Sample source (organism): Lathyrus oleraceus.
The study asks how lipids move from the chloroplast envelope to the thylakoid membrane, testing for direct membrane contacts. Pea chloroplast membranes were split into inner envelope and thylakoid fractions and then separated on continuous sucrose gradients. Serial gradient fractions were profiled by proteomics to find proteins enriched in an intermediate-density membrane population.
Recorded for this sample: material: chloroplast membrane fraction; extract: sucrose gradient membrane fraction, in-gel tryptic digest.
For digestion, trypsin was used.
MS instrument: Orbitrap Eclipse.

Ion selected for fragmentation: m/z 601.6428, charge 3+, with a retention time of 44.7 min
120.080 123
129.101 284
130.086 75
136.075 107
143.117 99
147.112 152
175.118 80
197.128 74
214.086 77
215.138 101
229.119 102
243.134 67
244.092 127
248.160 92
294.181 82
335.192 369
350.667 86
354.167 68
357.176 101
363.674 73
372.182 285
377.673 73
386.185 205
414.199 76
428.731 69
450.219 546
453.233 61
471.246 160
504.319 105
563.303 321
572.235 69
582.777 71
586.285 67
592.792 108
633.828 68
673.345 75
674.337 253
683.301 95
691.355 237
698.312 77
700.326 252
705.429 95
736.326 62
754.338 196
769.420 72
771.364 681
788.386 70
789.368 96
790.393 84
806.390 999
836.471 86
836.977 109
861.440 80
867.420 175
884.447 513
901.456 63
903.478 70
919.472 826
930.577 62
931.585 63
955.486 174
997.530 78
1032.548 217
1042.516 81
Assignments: 129.10 y1-H2O; 130.09 y1-NH3; 147.11 y1; 229.12 internal ID; 244.09 internal DQ; 248.16 y2; 335.19 y3; 350.67 b6++; 357.18 internal IDQ; 377.67 b7-NH3++; 386.19 b7++; 450.22 y4; 563.30 y5; 586.29 b5; 673.35 y12++; 674.34 y6-NH3; 683.30 b6-NH3; 691.36 y6; 700.33 b6; 754.34 b7-NH3; 771.36 b7; 789.37 y7-NH3; 806.39 y7; 867.42 b8-NH3; 884.45 b8; 901.46 y8-H2O; 919.47 y8; 997.53 b9; 1032.55 y9
Rank 1: AKEEQNALIDQLN(+0.98)STK (confident)
Mods: deamidation on N13 | Theoretical neutral mass: 1801.9058 Da | Mass error: +0.4 ppm | Bond coverage: 12 of 15 | Protein: MAR-binding filament-like protein 1-1 (KIW84_074473, A0A9D4ZZZ5) | Position in protein: 293-308 | Residues whose order the peaks leave open: A1-E4